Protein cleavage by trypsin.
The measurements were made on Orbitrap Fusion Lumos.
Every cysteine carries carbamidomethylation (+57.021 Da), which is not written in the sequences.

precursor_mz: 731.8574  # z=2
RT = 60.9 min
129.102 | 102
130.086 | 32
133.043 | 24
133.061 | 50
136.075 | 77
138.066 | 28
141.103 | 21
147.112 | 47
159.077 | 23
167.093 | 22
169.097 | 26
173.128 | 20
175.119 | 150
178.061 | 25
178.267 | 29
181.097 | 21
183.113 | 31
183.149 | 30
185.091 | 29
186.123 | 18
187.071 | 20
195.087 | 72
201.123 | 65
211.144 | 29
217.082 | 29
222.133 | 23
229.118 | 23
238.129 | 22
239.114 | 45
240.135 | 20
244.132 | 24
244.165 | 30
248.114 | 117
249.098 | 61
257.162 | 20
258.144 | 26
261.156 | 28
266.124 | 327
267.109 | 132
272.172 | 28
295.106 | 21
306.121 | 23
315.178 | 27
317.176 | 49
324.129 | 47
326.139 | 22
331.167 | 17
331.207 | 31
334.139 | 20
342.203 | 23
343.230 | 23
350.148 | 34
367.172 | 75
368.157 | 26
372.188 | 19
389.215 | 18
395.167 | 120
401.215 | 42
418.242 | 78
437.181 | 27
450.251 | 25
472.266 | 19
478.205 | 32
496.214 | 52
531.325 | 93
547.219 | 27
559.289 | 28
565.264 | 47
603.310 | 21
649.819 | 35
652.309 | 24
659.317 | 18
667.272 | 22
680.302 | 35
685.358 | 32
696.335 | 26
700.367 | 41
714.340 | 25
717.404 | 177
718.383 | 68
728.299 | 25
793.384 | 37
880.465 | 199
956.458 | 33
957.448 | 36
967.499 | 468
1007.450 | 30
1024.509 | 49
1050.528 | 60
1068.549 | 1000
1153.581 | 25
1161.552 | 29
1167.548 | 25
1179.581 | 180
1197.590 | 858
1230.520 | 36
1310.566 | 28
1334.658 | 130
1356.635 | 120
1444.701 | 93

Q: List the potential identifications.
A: AGHETSYWLSGVR
Match confidence: firm, 99%

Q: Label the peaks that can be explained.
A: 1068.549 (y9) | 1197.590 (y10) | 967.499 (y8) | 266.124 (b3) | 880.465 (y7) | 1179.581 (y10-H2O) | 717.404 (y6) | 175.119 (y1) | 267.109 (internal HE) | 1334.658 (y11) | 395.167 (b4) | 248.114 (b3-H2O) | 531.325 (y5) | 418.242 (y4) | 136.075 (Y immonium) | 367.172 (a4) | 195.087 (internal GH) | 201.123 (internal LS) | 249.098 (internal HE-H2O) | 1050.528 (y9-H2O) | 496.214 (b5) | 324.129 (internal GHE) | 239.114 (internal HE-CO) | 401.215 (y4-NH3) | 350.148 (internal YW) | 478.205 (b5-H2O) | 183.113 (internal LS-H2O) | 331.207 (y3) | 437.181 (internal SYW) | 696.335 (y12++) | 368.157 (internal HET) | 258.144 (internal LSG) | 728.299 (b7-H2O) | 306.121 (internal GHE-H2O) | 238.129 (a3) | 167.093 (internal GH-CO) | 257.162 (y2-NH3) | 173.128 (internal LS-CO) | 240.135 (internal LSG-H2O) | 659.317 (y11-NH3++)

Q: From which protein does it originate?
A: C-type lectin domain-containing protein (g.38424, A0A1B6GDZ9, Cuerna arida), residues 30 to 42.

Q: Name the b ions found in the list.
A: b3, b4 and b5.

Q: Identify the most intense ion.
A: m/z: 1068.549 | Ion: y9 | Description: the last 9 residues (TSYWLSGVR), charge 1+